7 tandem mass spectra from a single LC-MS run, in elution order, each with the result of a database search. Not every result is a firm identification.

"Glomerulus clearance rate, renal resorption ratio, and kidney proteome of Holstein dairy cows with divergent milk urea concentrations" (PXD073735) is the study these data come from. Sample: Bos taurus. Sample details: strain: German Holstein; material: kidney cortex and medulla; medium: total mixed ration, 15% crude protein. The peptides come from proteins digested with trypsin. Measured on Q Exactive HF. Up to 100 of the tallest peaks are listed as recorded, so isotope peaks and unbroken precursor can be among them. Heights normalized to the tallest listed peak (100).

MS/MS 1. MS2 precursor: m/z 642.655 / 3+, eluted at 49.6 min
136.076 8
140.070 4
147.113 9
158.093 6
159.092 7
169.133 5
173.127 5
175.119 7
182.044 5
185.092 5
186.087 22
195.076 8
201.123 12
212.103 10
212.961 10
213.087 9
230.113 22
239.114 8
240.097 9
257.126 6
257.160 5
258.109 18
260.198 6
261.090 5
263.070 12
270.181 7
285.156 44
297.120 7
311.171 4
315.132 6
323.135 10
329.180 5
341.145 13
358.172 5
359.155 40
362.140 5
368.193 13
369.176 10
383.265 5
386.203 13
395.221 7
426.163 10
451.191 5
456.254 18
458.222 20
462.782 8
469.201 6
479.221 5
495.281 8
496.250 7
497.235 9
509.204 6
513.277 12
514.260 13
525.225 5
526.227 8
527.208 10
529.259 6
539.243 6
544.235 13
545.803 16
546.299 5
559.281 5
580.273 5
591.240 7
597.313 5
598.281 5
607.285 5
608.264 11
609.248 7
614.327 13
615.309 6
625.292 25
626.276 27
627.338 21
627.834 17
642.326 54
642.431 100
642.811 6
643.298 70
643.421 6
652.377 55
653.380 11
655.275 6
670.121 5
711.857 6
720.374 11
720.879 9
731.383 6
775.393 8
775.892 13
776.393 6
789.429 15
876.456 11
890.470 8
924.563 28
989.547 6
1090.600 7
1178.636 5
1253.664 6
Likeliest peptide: ETQQWYTVTHPVPSPR
Assignment confidence: almost certain
Peak assignments:
ion	m/z
immonium Y	136.076
y1-NH3	158.093
immonium W	159.092
y1	175.119
b2-H2O	213.087
b3-H2O	341.145
int TQQ	358.172
b3	359.155
y7²⁺	395.221
y4	456.254
b4-H2O	469.201
y9²⁺	495.281
y10²⁺	545.803
y11²⁺	627.338
y6	652.377
y6 13C	653.380
b5-H2O	655.275
y12-NH3²⁺	711.857
y12²⁺	720.374
y12²⁺ 13C	720.879
y13-H2O²⁺	775.393
y13-NH3²⁺	775.892
y13-NH3²⁺ 13C	776.393
y7	789.429
y9	989.547
y10	1090.600
y11	1253.664

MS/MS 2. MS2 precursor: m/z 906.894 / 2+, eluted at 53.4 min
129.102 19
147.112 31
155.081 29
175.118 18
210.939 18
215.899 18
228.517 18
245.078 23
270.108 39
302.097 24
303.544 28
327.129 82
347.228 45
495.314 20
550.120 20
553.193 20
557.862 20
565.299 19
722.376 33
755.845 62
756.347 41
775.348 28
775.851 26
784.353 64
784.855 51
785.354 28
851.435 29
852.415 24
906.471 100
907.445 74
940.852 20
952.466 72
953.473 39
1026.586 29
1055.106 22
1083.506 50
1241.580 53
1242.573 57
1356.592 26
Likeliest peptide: DEGPGDGTMTENNFSLK picked at isotope +1
Assignment confidence: almost certain
Peak assignments:
ion	m/z
y1-H2O	129.102
y1	147.112
int GP	155.081
b2	245.078
int PGD	270.108
b3	302.097
int GPGD	327.129
y3	347.228
b6-H2O	553.193
y6	722.376
y14²⁺	755.845
y14²⁺ 13C	756.347
y15-H2O²⁺	775.348
y15-H2O²⁺ 13C	775.851
y15²⁺	784.353
y15²⁺ 13C	784.855
y15²⁺ 13C2	785.354
y7	851.435
y8	952.466
y8 13C	953.473
y9	1083.506
y11	1241.580
y11 13C	1242.573
y12	1356.592

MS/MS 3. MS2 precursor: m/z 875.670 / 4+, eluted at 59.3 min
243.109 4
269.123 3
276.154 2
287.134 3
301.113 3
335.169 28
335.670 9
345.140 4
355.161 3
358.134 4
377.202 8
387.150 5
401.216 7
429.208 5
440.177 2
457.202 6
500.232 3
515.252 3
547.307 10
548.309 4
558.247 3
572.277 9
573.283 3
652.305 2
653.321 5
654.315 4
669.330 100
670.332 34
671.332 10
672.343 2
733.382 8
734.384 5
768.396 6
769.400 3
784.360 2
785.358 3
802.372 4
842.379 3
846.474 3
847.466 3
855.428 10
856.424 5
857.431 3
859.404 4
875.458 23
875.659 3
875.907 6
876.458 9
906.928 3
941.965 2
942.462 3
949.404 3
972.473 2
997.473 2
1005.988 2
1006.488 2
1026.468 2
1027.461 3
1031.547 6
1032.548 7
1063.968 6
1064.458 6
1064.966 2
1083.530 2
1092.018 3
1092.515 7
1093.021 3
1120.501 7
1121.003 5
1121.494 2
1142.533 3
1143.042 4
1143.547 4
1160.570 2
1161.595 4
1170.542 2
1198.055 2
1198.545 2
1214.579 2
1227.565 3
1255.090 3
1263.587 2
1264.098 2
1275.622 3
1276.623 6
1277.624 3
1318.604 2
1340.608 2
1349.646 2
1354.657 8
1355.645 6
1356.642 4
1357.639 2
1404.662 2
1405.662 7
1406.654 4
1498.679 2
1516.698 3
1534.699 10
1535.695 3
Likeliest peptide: NADGVTLMGINQTGDQASQNKPSSDLSVPGNPER picked at isotope +2
Assignment confidence: almost certain
Peak assignments:
ion	m/z
int NQ	243.109
int PGN	269.123
y2-NH3	287.134
b3	301.113
y6²⁺	335.169
y6²⁺ 13C	335.670
b4	358.134
int PSSD	387.150
y3	401.216
a5	429.208
b5-NH3	440.177
b5	457.202
int PSSDL	500.232
y4	515.252
b6	558.247
y5	572.277
y5 13C	573.283
y6-NH3	652.305
b7-H2O	653.321
b7-NH3	654.315
y6	669.330
y6 13C	670.332
y6 13C2	671.332
y7	768.396
y7 13C	769.400
b8-H2O	784.360
b8-NH3	785.358
b8	802.372
b9-NH3	842.379
y8	855.428
y8 13C	856.424
y8 13C2	857.431
b9	859.404
y18²⁺	941.965
y18²⁺ 13C	942.462
b10	972.473
y19-NH3²⁺	997.473
y19²⁺	1005.988
y19²⁺ 13C	1006.488
b21-NH3²⁺	1063.968
y10	1083.530
y21²⁺	1092.018
y21²⁺ 13C	1092.515
y21²⁺ 13C2	1093.021
y22²⁺	1142.533
y22²⁺ 13C	1143.042
y22²⁺ 13C2	1143.547
y23-NH3²⁺	1198.055
b12	1214.579
y24-NH3²⁺	1255.090
y24²⁺	1263.587
y24²⁺ 13C	1264.098
y13	1354.657
y27-NH3²⁺	1405.662

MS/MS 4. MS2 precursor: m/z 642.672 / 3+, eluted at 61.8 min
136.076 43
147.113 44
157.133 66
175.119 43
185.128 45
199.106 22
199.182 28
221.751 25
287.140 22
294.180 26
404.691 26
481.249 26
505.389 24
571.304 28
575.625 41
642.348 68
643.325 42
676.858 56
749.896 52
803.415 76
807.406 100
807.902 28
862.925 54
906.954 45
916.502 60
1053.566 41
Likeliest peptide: IAQN(deam)FGLQHLSSGHFLR
Assignment confidence: more likely than not
Next best: IAQNFGLQ(deam)HLSSGHFLR - less likely
The peaks do not settle the modification site.
Peak assignments, taking the likeliest candidate:
ion	m/z
a2	157.133
y1	175.119
b2	185.128
y13²⁺	749.896
y7	803.415
y14²⁺	807.406
y14²⁺ 13C	807.902
y15-NH3²⁺	862.925
y16²⁺	906.954
y8	916.502
y9	1053.566

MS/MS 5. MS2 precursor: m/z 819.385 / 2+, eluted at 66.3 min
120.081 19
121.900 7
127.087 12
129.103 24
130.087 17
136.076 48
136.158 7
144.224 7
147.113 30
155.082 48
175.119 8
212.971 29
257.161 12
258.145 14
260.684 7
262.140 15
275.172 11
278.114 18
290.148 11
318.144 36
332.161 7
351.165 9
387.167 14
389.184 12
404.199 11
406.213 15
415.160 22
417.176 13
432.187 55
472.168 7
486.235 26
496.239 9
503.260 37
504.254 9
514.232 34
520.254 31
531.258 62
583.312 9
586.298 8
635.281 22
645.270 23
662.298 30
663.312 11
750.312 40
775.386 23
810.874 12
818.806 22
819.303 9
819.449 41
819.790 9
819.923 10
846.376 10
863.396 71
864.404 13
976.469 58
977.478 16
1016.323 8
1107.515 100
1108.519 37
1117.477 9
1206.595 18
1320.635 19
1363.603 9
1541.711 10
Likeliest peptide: PGYNVMILDDNMQK
Assignment confidence: almost certain
Peak assignments:
ion	m/z
a2	127.087
y1-H2O	129.103
y1-NH3	130.087
immonium Y	136.076
y1	147.113
b2	155.082
y2-H2O	257.161
y2-NH3	258.145
y2	275.172
int YN	278.114
a3	290.148
b3	318.144
y3-NH3	389.184
y3	406.213
b4-NH3	415.160
b4	432.187
a5	503.260
b5-NH3	514.232
y4	520.254
b5	531.258
y5	635.281
b6-NH3	645.270
b6	662.298
y6	750.312
b7	775.386
prec-NH3²⁺	810.874
y7-NH3	846.376
y7	863.396
y7 13C	864.404
y8	976.469
y8 13C	977.478
y9	1107.515
y9 13C	1108.519
y10	1206.595
y11	1320.635
b12	1363.603

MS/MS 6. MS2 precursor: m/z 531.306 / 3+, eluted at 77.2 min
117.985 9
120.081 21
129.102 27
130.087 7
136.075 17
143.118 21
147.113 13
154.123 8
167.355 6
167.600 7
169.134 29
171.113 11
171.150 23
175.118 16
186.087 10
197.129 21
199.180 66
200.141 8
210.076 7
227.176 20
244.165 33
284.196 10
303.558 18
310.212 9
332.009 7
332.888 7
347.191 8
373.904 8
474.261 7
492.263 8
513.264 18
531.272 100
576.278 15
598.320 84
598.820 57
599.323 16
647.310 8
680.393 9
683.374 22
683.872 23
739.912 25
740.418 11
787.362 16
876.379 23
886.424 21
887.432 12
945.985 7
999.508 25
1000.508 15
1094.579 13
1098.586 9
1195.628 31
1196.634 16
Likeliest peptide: ILGIPVIVTEQYPK with a sodium ion in place of a proton (+21.982 Da); the site is not settled
Assignment confidence: highly likely
Peak assignments:
ion	m/z
y1-H2O	129.102
y1-NH3	130.087
immonium Y	136.075
int LG-CO	143.118
y1	147.113
int PV-CO	169.134
int LG	171.113
int PV	197.129
a2	199.180
b2	227.176
y2	244.165
b3	284.196
int IPV	310.212
y10²⁺	598.320
y10²⁺ 13C	598.820
y10²⁺ 13C2	599.323
y12²⁺	683.374
y12²⁺ 13C	683.872
y13²⁺	739.912
y13²⁺ 13C	740.418
y6	787.362
y7	886.424
y7 13C	887.432
y8	999.508
y8 13C	1000.508
y9	1098.586
y10	1195.628
y10 13C	1196.634

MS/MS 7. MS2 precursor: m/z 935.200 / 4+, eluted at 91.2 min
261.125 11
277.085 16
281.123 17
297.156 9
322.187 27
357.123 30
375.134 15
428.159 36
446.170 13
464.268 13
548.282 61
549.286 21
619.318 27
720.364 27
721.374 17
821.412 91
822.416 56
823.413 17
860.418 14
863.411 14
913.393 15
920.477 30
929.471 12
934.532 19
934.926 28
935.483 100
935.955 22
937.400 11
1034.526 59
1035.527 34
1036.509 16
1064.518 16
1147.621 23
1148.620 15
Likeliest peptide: ENMAYTVEC(pam)LRDDVDILM(ox)EFLLNVTTAPEFR picked at isotope +3
Assignment confidence: highly likely
Peak assignments:
ion	m/z
int LM(ox)	261.125
int M(ox)E	277.085
y2	322.187
b3-H2O	357.123
b3	375.134
b4-H2O	428.159
b4	446.170
y4	548.282
y4 13C	549.286
y5	619.318
y6	720.364
y7	821.412
y7 13C	822.416
y7 13C2	823.413
b15²⁺	913.393
y8	920.477
y9	1034.526
y9 13C	1035.527
y10	1147.621
y10 13C	1148.620